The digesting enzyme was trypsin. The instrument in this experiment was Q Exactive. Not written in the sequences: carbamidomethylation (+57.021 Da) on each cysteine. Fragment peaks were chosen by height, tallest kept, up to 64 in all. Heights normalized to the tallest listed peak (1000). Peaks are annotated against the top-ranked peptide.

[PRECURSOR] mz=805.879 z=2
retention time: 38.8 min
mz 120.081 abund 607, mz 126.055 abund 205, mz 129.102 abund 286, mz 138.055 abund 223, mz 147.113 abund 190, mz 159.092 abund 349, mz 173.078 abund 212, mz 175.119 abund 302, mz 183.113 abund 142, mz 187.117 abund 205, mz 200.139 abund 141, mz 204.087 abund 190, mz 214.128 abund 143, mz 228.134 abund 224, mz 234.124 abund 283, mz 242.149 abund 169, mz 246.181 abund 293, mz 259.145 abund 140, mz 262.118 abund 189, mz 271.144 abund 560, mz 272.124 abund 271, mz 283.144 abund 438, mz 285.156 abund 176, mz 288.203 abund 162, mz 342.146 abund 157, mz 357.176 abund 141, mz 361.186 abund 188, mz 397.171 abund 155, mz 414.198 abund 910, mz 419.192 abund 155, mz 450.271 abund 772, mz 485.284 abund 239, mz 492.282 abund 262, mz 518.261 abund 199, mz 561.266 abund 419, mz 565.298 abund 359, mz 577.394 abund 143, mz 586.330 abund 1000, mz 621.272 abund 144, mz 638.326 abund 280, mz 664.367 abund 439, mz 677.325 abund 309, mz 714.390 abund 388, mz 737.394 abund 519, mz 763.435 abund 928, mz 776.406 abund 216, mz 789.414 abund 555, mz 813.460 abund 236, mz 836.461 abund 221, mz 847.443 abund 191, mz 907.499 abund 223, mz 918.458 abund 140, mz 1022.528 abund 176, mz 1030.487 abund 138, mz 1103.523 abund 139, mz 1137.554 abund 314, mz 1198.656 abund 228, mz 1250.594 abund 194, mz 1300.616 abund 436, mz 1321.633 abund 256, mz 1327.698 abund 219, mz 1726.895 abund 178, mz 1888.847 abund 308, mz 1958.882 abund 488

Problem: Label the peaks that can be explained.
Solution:
- y1, 175.119
- y6, 638.326
- y7, 737.394
- y8, 836.461
- y9, 907.499
- y10, 1022.528
- y11, 1137.554
- y12, 1300.616
- y2-H2O, 214.128
- a2, 283.144
- imm(F), 120.081

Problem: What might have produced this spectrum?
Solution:
#1 FYYDDAVVSYGVGR (99%)

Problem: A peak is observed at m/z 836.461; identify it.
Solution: The signal at m/z 836.461 is annotated y8: the last 8 residues (VVSYGVGR), charge 1+.

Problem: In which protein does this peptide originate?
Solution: HMA domain-containing protein (LOC112282924, A9RR92, Physcomitrium patens), residues 20 to 33.

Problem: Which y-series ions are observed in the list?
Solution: y1, y6, y7, y8, y9, y10, y11 and y12.

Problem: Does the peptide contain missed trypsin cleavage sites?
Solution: The peptide contains none.